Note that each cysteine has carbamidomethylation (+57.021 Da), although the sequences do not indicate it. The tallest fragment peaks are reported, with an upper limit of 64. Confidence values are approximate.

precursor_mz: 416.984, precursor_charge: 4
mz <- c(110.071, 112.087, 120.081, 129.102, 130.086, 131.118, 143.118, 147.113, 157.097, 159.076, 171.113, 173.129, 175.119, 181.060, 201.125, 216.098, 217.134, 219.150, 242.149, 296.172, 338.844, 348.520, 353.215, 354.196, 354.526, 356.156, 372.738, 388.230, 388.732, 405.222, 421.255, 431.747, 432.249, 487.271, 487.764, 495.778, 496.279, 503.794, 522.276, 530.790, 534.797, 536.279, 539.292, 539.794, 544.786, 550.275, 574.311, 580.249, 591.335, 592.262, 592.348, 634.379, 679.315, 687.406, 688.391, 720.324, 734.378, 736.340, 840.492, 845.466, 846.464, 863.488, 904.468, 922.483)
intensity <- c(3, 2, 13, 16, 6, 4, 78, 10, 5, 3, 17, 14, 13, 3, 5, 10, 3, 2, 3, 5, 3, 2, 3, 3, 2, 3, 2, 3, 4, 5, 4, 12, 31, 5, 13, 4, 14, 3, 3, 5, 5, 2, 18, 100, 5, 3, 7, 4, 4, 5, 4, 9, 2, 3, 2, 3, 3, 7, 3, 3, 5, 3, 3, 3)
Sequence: VGLQAQPMHSELVKK, 90%
Mods: none
Matched intensity: 9%
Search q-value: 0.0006
Stretches of unproven order: V1-G2, L3-Q6, P7-M8, H9-K14
Peak identities:
- 110.071: imm H
- 129.102: a2
- 130.086: y1-NH3
- 147.113: y1
- 157.097: b2
- 534.797: y9 2+
- 840.492: y7

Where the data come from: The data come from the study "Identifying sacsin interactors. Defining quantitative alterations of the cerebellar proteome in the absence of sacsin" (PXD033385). Species in the dataset: Homo sapiens and Mus musculus. Experimental condition: strain: C57BL/6; material: cerebellum; genotype: Sacs knockout; extract: whole tissue lysate (8 M urea); method: Orbitrap Exploris 480. The digesting enzyme was trypsin. MS/MS fragmentation: HCD.